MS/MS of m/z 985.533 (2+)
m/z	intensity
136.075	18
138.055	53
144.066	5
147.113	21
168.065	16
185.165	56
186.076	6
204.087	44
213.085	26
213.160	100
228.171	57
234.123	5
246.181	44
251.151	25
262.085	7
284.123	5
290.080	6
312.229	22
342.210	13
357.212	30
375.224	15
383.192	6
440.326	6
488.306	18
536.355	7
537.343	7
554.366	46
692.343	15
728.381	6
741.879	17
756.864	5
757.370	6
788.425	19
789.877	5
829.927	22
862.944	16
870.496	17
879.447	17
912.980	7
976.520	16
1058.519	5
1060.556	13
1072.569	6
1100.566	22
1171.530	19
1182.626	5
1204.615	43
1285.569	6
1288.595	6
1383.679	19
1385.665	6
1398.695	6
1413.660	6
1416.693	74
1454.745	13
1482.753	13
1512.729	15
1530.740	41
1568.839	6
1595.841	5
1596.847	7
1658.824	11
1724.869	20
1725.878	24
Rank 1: VIVKNPDGSPAPGEVIEVK and a sodium ion in place of a proton (+21.982 Da), position not fixed by the fragments (very likely, 90%)
Source protein: Alpha-2-macroglobulin (DPMN_107739, A0A9D4K7I7)
Protein positions: 394-412
Species: Dreissena polymorpha
Ion assignments: 147.113 -> y1, 185.165 -> a2, 213.160 -> b2, 228.171 -> y2-H2O, 246.181 -> y2, 284.123 -> internal PGE, 312.229 -> b3, 357.212 -> y3-H2O, 375.224 -> y3, 383.192 -> internal PGEV, 440.326 -> b4, 488.306 -> y4, 536.355 -> b5-H2O, 537.343 -> b5-NH3, 554.366 -> b5, 692.343 -> b14²⁺, 741.879 -> b15²⁺, 756.864 -> y15-H2O²⁺, 757.370 -> y15-NH3²⁺, 788.425 -> b7, 829.927 -> y16²⁺, 862.944 -> b17²⁺, 870.496 -> y8, 879.447 -> y17²⁺, 976.520 -> precursor-H2O²⁺, 1072.569 -> a11, 1100.566 -> b11, 1182.626 -> y12, 1383.679 -> b14, 1398.695 -> y14-H2O, 1416.693 -> y14, 1482.753 -> b15, 1512.729 -> y15-H2O, 1530.740 -> y15, 1595.841 -> b16, 1596.847 -> b16 isotope, 1658.824 -> y16, 1724.869 -> b17, 1725.878 -> b17 isotope

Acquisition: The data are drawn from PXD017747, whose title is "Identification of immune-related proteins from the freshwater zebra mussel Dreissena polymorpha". The sample under study is from Dreissena polymorpha. The digest was prepared with trypsin. Acquired on Q Exactive HF.